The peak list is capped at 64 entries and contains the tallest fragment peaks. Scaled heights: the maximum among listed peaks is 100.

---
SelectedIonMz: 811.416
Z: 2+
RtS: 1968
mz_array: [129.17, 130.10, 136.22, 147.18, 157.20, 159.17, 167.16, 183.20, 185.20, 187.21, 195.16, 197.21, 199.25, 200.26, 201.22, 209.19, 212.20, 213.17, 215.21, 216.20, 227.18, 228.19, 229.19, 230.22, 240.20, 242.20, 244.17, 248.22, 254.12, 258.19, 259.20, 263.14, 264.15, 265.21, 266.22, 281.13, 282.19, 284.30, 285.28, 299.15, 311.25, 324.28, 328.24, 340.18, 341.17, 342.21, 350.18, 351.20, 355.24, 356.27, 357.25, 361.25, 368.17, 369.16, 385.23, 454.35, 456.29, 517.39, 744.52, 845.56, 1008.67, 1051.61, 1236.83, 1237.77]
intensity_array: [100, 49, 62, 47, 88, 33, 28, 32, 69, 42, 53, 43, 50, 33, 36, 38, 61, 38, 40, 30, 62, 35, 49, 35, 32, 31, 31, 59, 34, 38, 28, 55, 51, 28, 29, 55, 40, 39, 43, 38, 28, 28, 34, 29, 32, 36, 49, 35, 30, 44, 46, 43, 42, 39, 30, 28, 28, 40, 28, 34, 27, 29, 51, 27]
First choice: NPSSPMYTNLGVITK
Reliability: very high, 99%
Formula: C71H116N18O23S
Matched intensity: 29%
Bonds covered: 10 of 14
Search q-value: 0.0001
Protein: Ribosome biogenesis protein NSA2 homolog (107963962, A0A7M7GNZ7)
Taxon: Apis mellifera
Precursor neutral mass: 1620.817 Da
Order taken from the database: N1-P2, P5-M6, N9-L10, G11-V12
Peaks accounted for:
m/z 147.18: y(1)
m/z 248.22: y(2)
m/z 361.25: y(3)
m/z 517.39: y(5)
m/z 744.52: y(7)
m/z 845.56: y(8)
m/z 1008.67: y(9)
m/z 1236.83: y(11)
m/z 212.20: b(2)
m/z 299.15: b(3)
m/z 129.17: y(1)-H2O
m/z 195.16: b(2)-NH3
m/z 281.13: b(3)-H2O
m/z 368.17: b(4)-H2O
m/z 136.22: imm(Y)
m/z 1237.77: y(11) 13C

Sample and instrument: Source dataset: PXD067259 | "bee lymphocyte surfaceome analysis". The sample originates from Apis mellifera. The study maps the cell surface proteome (surfaceome) of honey bee hemocytes to catalogue proteins that mediate immune cell interactions. Hemocytes were shaved with trypsin to release surface peptides, which were analysed by shotgun proteomics alongside transcriptomics. The sample: material: hemocytes; extract: cell-surface tryptic shaving peptides. The proteins had been digested by trypsin. Instrument: Orbitrap Exploris 240, HCD. MS2 resolution: low (0.5 m/z tolerance).